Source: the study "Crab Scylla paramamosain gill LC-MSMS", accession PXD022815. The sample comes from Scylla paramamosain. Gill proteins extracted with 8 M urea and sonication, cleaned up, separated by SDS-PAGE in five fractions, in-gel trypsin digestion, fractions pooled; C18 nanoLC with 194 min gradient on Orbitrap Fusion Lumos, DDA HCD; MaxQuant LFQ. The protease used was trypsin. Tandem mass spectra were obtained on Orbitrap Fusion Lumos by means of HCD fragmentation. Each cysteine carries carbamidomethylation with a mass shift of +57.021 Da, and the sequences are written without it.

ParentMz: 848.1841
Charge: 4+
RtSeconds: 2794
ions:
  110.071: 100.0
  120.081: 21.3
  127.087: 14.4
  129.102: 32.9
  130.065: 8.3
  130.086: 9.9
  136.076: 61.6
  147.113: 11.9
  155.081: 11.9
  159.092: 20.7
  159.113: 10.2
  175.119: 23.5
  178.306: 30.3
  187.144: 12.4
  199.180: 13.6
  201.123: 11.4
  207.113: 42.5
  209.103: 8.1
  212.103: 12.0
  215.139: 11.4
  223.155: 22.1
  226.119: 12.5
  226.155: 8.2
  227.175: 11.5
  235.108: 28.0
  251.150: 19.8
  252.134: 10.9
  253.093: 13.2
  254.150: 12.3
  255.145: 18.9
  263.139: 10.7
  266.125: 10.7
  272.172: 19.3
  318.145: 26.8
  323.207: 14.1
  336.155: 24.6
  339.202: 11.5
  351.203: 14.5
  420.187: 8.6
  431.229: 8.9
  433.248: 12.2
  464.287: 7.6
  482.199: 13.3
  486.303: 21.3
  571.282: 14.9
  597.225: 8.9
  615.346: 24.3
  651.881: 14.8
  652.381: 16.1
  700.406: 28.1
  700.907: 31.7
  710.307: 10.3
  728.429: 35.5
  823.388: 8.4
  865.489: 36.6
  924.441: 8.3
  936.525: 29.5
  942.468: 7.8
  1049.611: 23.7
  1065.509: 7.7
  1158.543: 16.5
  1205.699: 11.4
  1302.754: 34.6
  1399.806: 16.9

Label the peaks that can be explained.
[(175.119, "y1 +R"), (272.172, "y2 +P"), (486.303, "y4 +TL"), (615.346, "y5 +E"), (728.429, "y6 +L"), (865.489, "y7 +H"), (433.248, "y7^2+"), (936.525, "y8 +A"), (1049.611, "y9 +L"), (1205.699, "y11 +GV"), (1302.754, "y12 +P"), (651.881, "y12^2+"), (1399.806, "y13 +P"), (700.406, "y13^2+"), (235.108, "b2 +AY"), (336.155, "b3 +T"), (942.468, "b8"), (1158.543, "b10 +TD"), (255.145, "y2-NH3"), (318.145, "b3-H2O"), (431.229, "b4-H2O"), (207.113, "a2"), (127.087, "internal PG-CO"), (155.081, "internal PG"), (187.144, "internal TI-CO"), (199.180, "internal IL-CO"), (209.103, "internal AH"), (212.103, "internal PN"), (215.139, "internal TI"), (223.155, "internal HL-CO"), (227.175, "internal IL"), (251.150, "internal HL"), (252.134, "internal PPG"), (253.093, "internal DH"), (254.150, "internal PGV"), (266.125, "internal HQ"), (351.203, "internal PPGV"), (464.287, "internal PPGVL"), (482.199, "internal DHQT"), (110.071, "H immonium"), (136.076, "Y immonium"), (652.381, "y12^2+ 13C"), (700.907, "y13^2+ 13C")]

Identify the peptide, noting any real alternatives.
AYTILDHQTDPNNKYDTPPGVLAHLETLPR (prob. 0.99)

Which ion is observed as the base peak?
You are looking at H immonium at m/z 110.071, which corresponds to the immonium ion of histidine.

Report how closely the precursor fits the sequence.
The expected m/z is 848.1836, making the error +0.6 ppm.

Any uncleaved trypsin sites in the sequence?
After K14; 1 in total.